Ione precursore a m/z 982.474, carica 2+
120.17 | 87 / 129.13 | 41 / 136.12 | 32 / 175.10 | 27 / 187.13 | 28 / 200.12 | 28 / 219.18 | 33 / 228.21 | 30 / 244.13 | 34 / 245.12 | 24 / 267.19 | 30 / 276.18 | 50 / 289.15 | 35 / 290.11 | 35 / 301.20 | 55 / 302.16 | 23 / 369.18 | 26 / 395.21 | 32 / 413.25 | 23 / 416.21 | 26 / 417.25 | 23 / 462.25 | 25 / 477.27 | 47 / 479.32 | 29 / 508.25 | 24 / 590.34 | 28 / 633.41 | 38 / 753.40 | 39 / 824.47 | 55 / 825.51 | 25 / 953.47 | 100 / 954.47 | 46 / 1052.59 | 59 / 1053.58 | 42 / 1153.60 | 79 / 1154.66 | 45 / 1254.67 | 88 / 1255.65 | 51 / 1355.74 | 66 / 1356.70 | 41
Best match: FAGADFTTTVEAYISASGR (99%)
Modified residues: none; Intensity explained: 63%; From protein: Bifunctional glutamate/proline--tRNA ligase (A0A913YA95)
Ion assignments:
953.47,y9
1254.67,y12
1153.60,y11
1355.74,y13
1052.59,y10
301.20,y3-H2O
824.47,y8
1255.65,y12 isotope
276.18,b3
477.27,y5
954.47,y9 isotope
1154.66,y11 isotope
1053.58,y10 isotope
1356.70,y13 isotope
753.40,y7
219.18,b2
136.12,imm. Y
590.34,y6
175.10,y1
825.51,y8 isotope
462.25,b5

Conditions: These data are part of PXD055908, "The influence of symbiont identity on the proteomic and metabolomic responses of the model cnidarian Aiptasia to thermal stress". The sample was obtained from Exaiptasia diaphana. Conditions of this sample: material: host tissue fraction (symbionts removed). Protein digestion was performed with trypsin. Which instrument and fragmentation? Orbitrap Fusion Lumos and HCD. Expect fragment mass errors of up to 0.5 m/z.